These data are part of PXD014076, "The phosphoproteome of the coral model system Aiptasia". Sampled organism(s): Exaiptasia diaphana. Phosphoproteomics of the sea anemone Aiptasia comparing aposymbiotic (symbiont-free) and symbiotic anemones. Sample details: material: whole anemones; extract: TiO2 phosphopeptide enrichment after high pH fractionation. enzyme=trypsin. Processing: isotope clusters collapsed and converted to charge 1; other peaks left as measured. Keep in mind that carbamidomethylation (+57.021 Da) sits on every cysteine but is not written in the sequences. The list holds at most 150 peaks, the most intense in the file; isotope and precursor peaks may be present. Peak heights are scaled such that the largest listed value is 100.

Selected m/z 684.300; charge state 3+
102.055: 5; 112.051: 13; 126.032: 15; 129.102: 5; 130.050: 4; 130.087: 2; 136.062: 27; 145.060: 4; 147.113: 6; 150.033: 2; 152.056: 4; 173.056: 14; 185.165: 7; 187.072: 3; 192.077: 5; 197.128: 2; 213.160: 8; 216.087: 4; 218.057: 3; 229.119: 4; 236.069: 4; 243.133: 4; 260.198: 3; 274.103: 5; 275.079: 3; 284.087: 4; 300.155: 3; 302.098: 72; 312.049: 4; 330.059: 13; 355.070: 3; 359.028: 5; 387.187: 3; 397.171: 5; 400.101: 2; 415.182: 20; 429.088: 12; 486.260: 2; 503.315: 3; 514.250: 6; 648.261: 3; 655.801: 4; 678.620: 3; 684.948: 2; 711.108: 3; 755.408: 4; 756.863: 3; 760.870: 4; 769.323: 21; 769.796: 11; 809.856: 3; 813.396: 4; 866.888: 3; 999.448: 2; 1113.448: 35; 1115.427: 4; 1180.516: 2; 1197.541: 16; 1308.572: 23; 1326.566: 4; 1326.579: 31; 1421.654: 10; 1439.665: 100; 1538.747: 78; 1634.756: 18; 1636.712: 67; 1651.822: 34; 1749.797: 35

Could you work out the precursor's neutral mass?
Evaluating 3 × (m/z − 1.00728) gives 2049.878 Da.

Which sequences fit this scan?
{"DGEIVLES[Phospho]DEEHDDKIK": "confident"}

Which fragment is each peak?
y1 at 147.113, y2 at 260.198, y4 at 503.315, y6 at 755.408, y10++ at 648.261, y12++ at 769.323, y13 at 1636.712, y14 at 1749.797, b2 at 173.056, b3 at 302.098, b4 at 415.182, b5 at 514.250, y1-H2O at 129.102, y1-NH3 at 130.087, y10-H3PO4 at 1197.541, y11-H3PO4 at 1326.579, y12-H3PO4 at 1439.665, y13-H3PO4 at 1538.747, y13-H2O++ at 809.856, y14-H3PO4 at 1651.822, y14-NH3++ at 866.888, b3-H2O at 284.087, b4-H2O at 397.171, a2 at 145.060, a3 at 274.103, a4 at 387.187, p-NH3+++ at 678.620, int(IV-CO) at 185.165, int(GE) at 187.072, int(IV) at 213.160, int(EI) at 243.133, int(GEI) at 300.155, imm E at 102.055

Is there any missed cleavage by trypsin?
Missed after K15; count 1.

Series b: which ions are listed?
b2, b3, b4 and b5.

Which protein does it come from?
La-related protein 6 (A0A913XIS2), residues 276 to 292.